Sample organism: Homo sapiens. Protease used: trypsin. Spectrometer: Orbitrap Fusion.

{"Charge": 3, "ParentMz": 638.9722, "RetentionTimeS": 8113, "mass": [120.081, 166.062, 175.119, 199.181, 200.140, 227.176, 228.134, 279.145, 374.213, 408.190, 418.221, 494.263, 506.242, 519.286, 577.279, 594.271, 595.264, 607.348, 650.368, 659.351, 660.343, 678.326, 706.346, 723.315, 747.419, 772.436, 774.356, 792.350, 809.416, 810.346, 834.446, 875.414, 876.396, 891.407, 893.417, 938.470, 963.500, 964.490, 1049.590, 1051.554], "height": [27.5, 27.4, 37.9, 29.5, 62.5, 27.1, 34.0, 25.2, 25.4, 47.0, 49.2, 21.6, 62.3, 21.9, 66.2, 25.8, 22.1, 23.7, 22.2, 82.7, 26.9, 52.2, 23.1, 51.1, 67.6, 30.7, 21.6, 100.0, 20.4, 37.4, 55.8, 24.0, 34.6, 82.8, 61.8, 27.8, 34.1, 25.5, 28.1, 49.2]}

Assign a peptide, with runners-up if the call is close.
[+27.9949]-HIEWESVLTNTAGC[+58.0055]LR
Match probability: 90%

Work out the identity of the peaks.
y1+ = 175.119, y4+ = 506.242, y5+ = 577.279, y6+ = 678.326, y8+ = 893.417, b1+ = 166.062, b2+ = 279.145, b3+ = 408.190, b4+ = 594.271, b5+ = 723.315, b6+ = 810.346, y7-H2O+ = 774.356, y8-NH3+ = 876.396, b7-H2O+ = 891.407

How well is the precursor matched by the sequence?
Theoretical m/z = 638.9720, thus error = +0.3 ppm.

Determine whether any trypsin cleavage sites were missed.
Count: 0.